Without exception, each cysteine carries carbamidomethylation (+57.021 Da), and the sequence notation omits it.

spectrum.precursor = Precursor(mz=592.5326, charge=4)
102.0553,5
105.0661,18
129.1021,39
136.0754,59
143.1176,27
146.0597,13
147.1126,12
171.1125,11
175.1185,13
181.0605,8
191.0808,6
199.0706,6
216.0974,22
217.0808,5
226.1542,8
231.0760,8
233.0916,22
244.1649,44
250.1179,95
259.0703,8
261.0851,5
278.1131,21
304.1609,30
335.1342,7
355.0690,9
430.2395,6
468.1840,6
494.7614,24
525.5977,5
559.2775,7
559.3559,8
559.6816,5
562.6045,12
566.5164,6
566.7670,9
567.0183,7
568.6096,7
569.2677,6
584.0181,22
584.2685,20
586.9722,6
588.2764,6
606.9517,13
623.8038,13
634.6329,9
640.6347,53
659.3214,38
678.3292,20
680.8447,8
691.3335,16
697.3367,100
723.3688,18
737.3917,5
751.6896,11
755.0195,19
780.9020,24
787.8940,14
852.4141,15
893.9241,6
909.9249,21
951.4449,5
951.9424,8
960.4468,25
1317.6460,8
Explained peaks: y1 (175.1185), y2 (304.1609), y7²⁺ (430.2395), y8²⁺ (494.7614), y9²⁺ (559.2775), y10²⁺ (623.8038), y11 (1317.6460), y11²⁺ (659.3214), y12²⁺ (723.3688), y13²⁺ (787.8940), y13³⁺ (525.5977), y14²⁺ (852.4141), y14³⁺ (568.6096), y15²⁺ (909.9249), y15³⁺ (606.9517), y16²⁺ (960.4468), y16³⁺ (640.6347), y17³⁺ (678.3292), y18³⁺ (697.3367), y19³⁺ (751.6896), b2 (278.1131), b3 (335.1342), y16-H2O²⁺ (951.4449), y16-NH3²⁺ (951.9424), b2-NH3 (261.0851), a2 (250.1179), precursor-NH3⁴⁺ (588.2764), int(GL-CO) (143.1176), int(GL) (171.1125), int(TD-H2O) (199.0706), int(TD) (217.0808), imm(E) (102.0553), imm(Y) (136.0754)
Putative peptide: NYGLTDEEKAEEERKAAEER
Confidence: confident, 99%
Alternative assignments: none close
Theoretical neutral mass: 2366.0986 Da | Precursor error: +1.1 ppm | Share of listed intensity explained: 63% | Organism: Homo sapiens | Precursor neutral mass: 2366.101 Da

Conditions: Biological source: Homo sapiens. The enzyme used for digestion was trypsin. Fragmentation technique: HCD.